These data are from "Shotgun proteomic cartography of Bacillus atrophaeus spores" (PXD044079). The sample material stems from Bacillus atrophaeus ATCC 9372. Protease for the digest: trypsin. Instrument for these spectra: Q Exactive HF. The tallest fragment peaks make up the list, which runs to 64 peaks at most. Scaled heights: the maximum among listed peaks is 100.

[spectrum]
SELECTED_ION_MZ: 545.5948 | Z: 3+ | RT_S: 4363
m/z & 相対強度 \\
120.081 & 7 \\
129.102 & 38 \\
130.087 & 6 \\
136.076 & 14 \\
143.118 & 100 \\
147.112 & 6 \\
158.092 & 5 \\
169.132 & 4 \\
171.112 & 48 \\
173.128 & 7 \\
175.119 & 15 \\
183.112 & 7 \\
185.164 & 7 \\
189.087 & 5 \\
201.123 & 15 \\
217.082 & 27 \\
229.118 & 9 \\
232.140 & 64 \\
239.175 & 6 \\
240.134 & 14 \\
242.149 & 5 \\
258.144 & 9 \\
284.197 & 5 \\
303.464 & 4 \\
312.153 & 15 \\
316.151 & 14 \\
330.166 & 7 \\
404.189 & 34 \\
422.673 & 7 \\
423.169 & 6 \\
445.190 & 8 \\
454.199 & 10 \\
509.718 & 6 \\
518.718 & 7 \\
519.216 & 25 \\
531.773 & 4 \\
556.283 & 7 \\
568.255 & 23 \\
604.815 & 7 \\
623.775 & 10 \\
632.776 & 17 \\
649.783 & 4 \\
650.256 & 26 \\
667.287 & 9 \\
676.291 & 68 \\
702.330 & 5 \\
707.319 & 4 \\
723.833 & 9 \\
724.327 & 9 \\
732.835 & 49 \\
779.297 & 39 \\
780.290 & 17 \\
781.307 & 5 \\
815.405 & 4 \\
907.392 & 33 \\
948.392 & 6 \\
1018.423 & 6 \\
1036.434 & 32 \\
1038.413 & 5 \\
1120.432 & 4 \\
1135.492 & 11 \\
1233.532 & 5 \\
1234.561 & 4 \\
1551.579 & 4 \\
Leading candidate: AVISEVEKEMN(deam)GDGR
Estimated confidence: very strong
Modified residues: deamidation on N11
Molecular formula: C66H111N19O27S
Intensity explained: 79%
Bond coverage: 12 of 14
Protein match: Phosphoglucosamine mutase (glmM, A0ABN3ZIP0)
Protein's organism: Bacillus atrophaeus
Precursor neutral mass: 1633.763 Da
Residues whose order the peaks leave open: A1-V2, G12-D13
What each peak is:
  143.118 a2
  158.092 y1-NH3
  171.112 b2
  173.128 IS-CO internal
  175.119 y1
  183.112 IS-H2O internal
  189.087 SE-CO internal
  201.123 IS internal
  217.082 SE internal
  229.118 EV internal
  232.140 y2
  240.134 EK-H2O internal
  258.144 EK internal
  284.197 b3
  312.153 ISE-H2O internal
  316.151 SEV internal
  330.166 ISE internal
  404.189 y4
  445.190 y8-H2O²⁺
  454.199 y8²⁺
  509.718 y9-H2O²⁺
  518.718 y9²⁺
  519.216 y5
  568.255 y10²⁺
  623.775 y11-H2O²⁺
  632.776 y11²⁺
  650.256 y6
  667.287 y12-H2O²⁺
  676.291 y12²⁺
  723.833 y13-H2O²⁺
  724.327 y13-NH3²⁺
  732.835 y13²⁺
  779.297 y7
  907.392 y8
  1018.423 y9-H2O
  1036.434 y9